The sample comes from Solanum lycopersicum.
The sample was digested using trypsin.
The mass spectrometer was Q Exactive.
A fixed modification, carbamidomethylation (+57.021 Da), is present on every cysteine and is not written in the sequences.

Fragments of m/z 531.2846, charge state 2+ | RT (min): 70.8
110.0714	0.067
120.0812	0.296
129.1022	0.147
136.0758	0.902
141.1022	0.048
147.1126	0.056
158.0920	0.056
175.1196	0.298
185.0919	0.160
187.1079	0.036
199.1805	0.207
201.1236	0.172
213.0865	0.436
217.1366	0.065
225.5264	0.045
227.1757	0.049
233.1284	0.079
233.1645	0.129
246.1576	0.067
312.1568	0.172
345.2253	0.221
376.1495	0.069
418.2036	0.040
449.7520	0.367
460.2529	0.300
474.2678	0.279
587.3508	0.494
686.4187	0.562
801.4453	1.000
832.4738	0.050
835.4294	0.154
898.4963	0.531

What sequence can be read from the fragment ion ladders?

The precursor appears at m/z 531.2846 with charge 2+; its neutral mass is 1060.555 Da.

y-ion series, C-terminus onward, starting at 19.018 (water plus a proton):
y1 175.1196: +156.1018 = R
y3 345.2253: +170.1057 = a mass that would fit A + V, or G + L/I
y4 474.2678: +129.0425 = E
y5 587.3508: +113.0830 = L/I
y6 686.4187: +99.0679 = V
y7 801.4453: +115.0266 = D
y8 898.4963: +97.0510 = P
Subtracting the last y ion from MH+: 163.07 = Y

Combined: YPDVLE(170.1057 Da)R. These steps give only the mass of each gap. L stands for leucine or isoleucine, which have the same mass.

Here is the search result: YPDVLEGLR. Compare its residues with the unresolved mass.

- GL: calculated 170.106, observed 170.1057
The whole peptide comes to 1060.555 Da, against 1060.555 measured.

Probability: 99%
Peaks accounted for: 136.0758: immonium Y | 158.0920: y1-17 | 175.1196: y1 | 185.0919: int. PD-28 | 213.0865: int. PD | 233.1284: a2 | 312.1568: int. PDV | 345.2253: y3 | 376.1495: b3 | 449.7520: y8^2+ | 474.2678: y4 | 587.3508: y5 | 686.4187: y6 | 801.4453: y7 | 898.4963: y8